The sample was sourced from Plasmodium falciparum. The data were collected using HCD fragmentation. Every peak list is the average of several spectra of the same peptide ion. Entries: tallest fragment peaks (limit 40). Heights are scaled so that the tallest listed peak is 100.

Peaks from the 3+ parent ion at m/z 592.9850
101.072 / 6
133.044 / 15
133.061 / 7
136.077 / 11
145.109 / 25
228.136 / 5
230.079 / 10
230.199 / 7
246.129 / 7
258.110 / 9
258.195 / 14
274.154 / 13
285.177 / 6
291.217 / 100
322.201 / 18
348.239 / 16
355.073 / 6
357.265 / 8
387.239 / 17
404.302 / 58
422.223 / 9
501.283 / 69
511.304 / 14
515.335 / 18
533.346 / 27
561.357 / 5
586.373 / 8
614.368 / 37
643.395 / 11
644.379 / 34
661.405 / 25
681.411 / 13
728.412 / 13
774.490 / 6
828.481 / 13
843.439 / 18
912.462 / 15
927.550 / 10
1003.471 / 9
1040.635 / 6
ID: [+144.1021]-EININDC[+57.0215]IQEIK[+144.1021] (secure, 99%)
Intensity explained: 77%
Backbone bonds with an ion: 11 of 11
Residues the ladder does not order: none
Annotation: 101.072: imm(Q), 133.044: imm(C(cam)), 145.109: intact tag, 228.136: internal IN, 230.079: internal ND, 258.110: internal QE, 274.154: b1, 291.217: y1, 322.201: y4-H2O²⁺, 387.239: b2, 404.302: y2, 501.283: b3, 515.335: y3-H2O, 533.346: y3, 586.373: a4, 614.368: b4, 643.395: y4-H2O, 644.379: y4-NH3, 661.405: y4, 728.412: b5, 774.490: y5, 843.439: b6, 1003.471: b7